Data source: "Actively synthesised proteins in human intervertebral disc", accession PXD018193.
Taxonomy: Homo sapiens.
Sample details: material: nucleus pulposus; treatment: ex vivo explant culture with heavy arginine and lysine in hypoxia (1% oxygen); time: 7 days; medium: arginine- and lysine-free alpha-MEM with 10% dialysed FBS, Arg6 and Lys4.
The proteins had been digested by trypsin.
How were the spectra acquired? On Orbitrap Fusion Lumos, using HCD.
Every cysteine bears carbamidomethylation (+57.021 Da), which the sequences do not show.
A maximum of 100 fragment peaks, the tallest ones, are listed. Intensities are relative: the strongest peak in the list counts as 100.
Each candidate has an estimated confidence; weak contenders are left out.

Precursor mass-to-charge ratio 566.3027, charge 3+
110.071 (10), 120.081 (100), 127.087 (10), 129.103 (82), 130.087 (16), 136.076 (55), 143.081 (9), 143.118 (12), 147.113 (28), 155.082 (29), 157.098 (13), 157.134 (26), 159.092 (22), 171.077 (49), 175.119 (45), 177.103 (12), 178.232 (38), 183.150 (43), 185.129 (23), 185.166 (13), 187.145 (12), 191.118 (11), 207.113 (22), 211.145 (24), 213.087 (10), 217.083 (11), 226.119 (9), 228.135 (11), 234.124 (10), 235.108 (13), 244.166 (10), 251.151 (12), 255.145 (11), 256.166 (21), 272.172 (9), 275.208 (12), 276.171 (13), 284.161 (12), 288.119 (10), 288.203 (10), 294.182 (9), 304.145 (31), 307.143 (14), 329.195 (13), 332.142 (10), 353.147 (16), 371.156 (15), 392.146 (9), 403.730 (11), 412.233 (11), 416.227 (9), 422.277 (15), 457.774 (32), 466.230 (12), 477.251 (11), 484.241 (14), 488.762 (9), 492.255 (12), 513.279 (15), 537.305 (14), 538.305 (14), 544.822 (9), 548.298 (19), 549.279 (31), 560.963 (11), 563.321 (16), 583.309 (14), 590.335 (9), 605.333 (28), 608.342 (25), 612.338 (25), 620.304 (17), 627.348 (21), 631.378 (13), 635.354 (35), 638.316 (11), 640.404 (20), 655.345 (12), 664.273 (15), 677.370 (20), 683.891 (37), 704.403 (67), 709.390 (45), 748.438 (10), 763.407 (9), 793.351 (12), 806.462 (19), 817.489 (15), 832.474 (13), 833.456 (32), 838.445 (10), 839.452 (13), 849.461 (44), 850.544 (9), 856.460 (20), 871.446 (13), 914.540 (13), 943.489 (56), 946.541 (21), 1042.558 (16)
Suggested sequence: K(carb)PDGTLVSFTADFKK
Certainty: 60%
Next best: (carb)-KPDGTLVSFTADFKK (30%)
Too few site-determining ions to place the modification firmly.
Protein match: Out at first protein homolog (OAF, Q86UD1) | Protein positions: 63-77 | Protein's organism: Homo sapiens | Neutral mass: 1695.886 Da
What each peak is (best match):
- Imm-F, 120.08
- y1-H2O, 129.10
- y8, 943.49
- y6, 709.39
- y1, 147.11
- y5, 608.34
- a6, 627.35
- y7, 856.46
- y1-NH3, 130.09
- y9, 1042.56
- y3, 422.28
- internal PDGT, 371.16
- internal PDGTLV, 583.31
- internal PDGTL, 484.24
- y4, 537.31
- b2-H2O, 251.15
- y2, 275.21
- b6, 655.35
- b12^2, 638.32
- internal TAD, 288.12
- y7-H2O, 838.45
- y14^2, 763.41
- y5-H2O, 590.34